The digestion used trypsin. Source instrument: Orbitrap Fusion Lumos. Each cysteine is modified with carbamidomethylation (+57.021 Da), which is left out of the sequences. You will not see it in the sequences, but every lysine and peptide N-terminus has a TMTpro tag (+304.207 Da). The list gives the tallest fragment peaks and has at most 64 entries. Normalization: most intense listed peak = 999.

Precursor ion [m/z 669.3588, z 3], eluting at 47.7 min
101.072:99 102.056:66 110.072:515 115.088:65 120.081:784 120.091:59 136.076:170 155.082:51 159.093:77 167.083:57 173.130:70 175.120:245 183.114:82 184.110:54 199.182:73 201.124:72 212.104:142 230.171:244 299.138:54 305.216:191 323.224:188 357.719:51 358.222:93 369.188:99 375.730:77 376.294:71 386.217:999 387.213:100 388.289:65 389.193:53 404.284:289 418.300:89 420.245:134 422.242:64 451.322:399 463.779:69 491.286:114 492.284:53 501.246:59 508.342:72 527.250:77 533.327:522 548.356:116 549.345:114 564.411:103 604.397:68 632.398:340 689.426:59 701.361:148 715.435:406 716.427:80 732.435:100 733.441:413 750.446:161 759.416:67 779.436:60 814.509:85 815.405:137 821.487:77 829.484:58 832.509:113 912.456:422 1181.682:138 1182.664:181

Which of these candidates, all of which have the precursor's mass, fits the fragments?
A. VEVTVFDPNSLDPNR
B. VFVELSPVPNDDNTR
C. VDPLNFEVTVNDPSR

(A)

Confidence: 99%
Annotation: 175.120 y1+ | 386.217 y3+ | 501.246 y4+ | 701.361 y6+ | 815.405 y7+ | 912.456 y8+ | 404.284 b1+ | 533.327 b2+ | 632.398 b3+ | 733.441 b4+ | 832.509 b5+ | 369.188 y3-NH3+ | 715.435 b4-H2O+ | 814.509 b5-H2O+ | 376.294 a1+ | 604.397 a3+ | 173.130 int(VT-CO) | 183.114 int(VT-H2O) | 184.110 int(PN-CO) | 201.124 int(VT) | 212.104 int(PN) | 299.138 int(PNS) | 527.250 int(PNSLD) | 102.056 immonium E | 120.081 immonium F | 305.216 cleaved tag